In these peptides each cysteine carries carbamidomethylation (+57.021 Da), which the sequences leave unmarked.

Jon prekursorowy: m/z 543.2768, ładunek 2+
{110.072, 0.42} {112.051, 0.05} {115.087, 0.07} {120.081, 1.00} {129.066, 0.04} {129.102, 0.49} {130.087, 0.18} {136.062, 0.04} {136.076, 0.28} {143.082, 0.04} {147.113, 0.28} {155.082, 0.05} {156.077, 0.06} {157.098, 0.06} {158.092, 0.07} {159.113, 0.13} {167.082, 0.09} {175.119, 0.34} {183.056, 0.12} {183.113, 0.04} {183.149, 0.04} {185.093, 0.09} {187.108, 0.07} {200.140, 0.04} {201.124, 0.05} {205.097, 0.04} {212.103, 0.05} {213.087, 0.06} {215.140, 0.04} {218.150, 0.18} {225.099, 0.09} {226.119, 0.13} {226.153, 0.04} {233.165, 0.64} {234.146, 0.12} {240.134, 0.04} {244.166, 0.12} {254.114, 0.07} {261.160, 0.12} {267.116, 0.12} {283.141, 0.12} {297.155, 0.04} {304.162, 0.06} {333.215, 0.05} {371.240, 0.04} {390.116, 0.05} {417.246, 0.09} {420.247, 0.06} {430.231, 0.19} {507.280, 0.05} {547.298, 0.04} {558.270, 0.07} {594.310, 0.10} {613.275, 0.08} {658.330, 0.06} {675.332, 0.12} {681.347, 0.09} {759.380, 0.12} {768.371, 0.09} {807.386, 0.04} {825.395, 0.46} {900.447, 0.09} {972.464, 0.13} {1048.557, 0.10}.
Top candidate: LFGSSSSSVSK
Probability correct: 99%
Mods: none; Elemental formula: C46H76N12O18; Monoisotopic mass: 1084.5401 Da; Intensity explained: 50%; Precursor neutral mass: 1084.539 Da; Order not fixed by the main ion series: none
Marked peaks: 120.08 -> imm F, 129.10 -> y1-H2O, 130.09 -> y1-NH3, 147.11 -> y1, 159.11 -> SV-CO internal, 187.11 -> SV internal, 205.10 -> FG internal, 233.17 -> a2, 234.15 -> y2, 261.16 -> b2, 333.22 -> y3, 420.25 -> y4, 507.28 -> y5, 594.31 -> y6, 681.35 -> y7, 768.37 -> y8, 807.39 -> y9-H2O, 825.40 -> y9, 972.46 -> y10

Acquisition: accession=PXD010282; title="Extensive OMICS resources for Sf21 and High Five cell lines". The study covers Spodoptera frugiperda and Trichoplusia ni. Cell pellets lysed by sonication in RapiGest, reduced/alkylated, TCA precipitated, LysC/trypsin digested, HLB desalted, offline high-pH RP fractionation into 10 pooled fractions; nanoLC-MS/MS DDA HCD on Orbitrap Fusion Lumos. Conditions of this sample: strain: Sf21; material: cells; extract: tryptic peptides, high pH reversed-phase prefractionated; method: MaxQuant Andromeda peak list, HCD FTMS. Protease: trypsin. Fragment peaks have been charge-reduced to 1+ wherever their charge could be determined.